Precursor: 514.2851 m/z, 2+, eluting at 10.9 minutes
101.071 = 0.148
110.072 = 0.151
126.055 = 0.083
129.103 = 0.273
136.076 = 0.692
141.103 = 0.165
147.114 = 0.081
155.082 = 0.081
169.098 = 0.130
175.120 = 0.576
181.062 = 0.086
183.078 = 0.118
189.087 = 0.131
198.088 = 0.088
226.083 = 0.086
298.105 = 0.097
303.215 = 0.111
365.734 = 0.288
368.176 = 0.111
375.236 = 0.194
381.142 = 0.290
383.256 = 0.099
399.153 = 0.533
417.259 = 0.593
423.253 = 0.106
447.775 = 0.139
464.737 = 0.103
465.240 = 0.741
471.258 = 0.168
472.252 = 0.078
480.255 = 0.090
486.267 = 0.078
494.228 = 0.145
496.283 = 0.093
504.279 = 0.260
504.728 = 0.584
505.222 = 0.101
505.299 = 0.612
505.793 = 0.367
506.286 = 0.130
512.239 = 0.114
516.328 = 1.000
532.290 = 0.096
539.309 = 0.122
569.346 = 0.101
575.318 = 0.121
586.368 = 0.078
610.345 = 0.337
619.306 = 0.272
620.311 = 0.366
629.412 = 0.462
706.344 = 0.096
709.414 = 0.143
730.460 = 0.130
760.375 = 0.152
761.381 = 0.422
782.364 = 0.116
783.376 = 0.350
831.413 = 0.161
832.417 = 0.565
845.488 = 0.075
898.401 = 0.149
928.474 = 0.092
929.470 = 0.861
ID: (pyro)-QADTLVNKR (0.99)
PTMs: cyclisation to pyroglutamate on the N-terminus
Chemical formula: C43H74N14O15
Theoretical neutral mass: 1026.5458 Da
Precursor error: +9.6 ppm
Intensity explained: 31%
Cleavages seen: 7 of 8
Taxon: Acididesulfobacillus acetoxydans
Residues whose order the peaks leave open: Q1-A2
Peaks accounted for:
  101.07 immonium Q
  155.08 a(2)
  175.12 y(1)
  183.08 b(2)
  298.11 b(3)
  303.22 y(2)
  365.73 y(6)^2
  381.14 b(4)-H2O
  399.15 b(4)
  417.26 y(3)
  494.23 b(5)-H2O
  512.24 b(5)
  516.33 y(4)
  629.41 y(5)
  730.46 y(6)
  845.49 y(7)

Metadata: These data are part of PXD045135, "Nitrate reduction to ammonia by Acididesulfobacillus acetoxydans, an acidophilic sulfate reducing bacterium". Sample from Acididesulfobacillus acetoxydans. The sample: strain: DSM 29876; material: cells; medium: anoxic basal medium with glycerol and yeast extract; time: mid-exponential phase; treatment: nitrate as electron acceptor (20 mM nitrate). Digestion protease: trypsin. MS/MS on Orbitrap Exploris 480, fragmentation by HCD.